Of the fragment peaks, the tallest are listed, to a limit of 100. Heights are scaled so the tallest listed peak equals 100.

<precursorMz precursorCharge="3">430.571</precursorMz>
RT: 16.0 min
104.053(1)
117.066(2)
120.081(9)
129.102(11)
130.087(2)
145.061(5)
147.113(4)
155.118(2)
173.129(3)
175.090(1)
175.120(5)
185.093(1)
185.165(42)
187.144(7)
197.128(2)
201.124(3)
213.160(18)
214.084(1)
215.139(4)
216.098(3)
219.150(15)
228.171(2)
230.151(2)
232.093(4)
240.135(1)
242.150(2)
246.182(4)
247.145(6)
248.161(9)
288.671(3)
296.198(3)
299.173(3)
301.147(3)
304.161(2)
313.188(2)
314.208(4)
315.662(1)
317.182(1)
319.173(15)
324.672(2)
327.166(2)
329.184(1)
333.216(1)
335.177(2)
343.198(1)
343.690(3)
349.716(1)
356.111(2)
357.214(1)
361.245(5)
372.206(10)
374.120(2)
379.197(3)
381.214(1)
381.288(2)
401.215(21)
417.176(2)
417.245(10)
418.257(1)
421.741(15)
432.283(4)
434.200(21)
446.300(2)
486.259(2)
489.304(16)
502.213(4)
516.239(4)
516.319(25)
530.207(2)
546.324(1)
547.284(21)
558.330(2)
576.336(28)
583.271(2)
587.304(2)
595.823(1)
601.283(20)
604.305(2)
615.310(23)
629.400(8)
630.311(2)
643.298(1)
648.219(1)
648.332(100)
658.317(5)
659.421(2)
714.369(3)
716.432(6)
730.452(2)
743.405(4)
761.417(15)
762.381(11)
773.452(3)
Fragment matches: y1 147.113, y2 248.161, y3 361.245, y4 432.283, y5 489.304, y6 576.336, y6++ 288.671, y11++ 595.823, b2 228.171, b3 357.214, b4 486.259, b5 601.283, b5++ 301.147, b6 714.369, y1-H2O 129.102, y1-NH3 130.087, y2-H2O 230.151, y6-H2O 558.330, y11-NH3++ 587.304, b5-H2O 583.271
What it could be: {"VKEEDISGALTK": "very high"}
Modifications: none | Molecular formula: C55H96N14O21 | Backbone bonds with an ion: 11 of 11 | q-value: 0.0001 | Protein match: Conserved hypothetical archaeal protein (MMP0059, Q6M158) | Organism: Methanococcus maripaludis | Precursor neutral mass: 1288.691 Da | Residues the ladder does not order: none
Probably mixed in: SGSIVLER, charge 2, m/z 430.75; its peaks: b2 145.061, y1 175.120, b3 232.093, y2 304.161, y3 417.245, y4 516.319, y5 629.400, y6 716.432, y7 773.452

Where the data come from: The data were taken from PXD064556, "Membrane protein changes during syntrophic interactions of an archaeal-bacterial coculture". The study's record names Nitratidesulfovibrio vulgaris str. Hildenborough and Methanococcus maripaludis S2. Recorded for this sample: treatment: monoculture; material: whole cells; medium: CCMA medium, anaerobic, 37 °C; time: stationary phase. Protein cleavage by trypsin. Instrument = Orbitrap Exploris 480; fragmentation = HCD.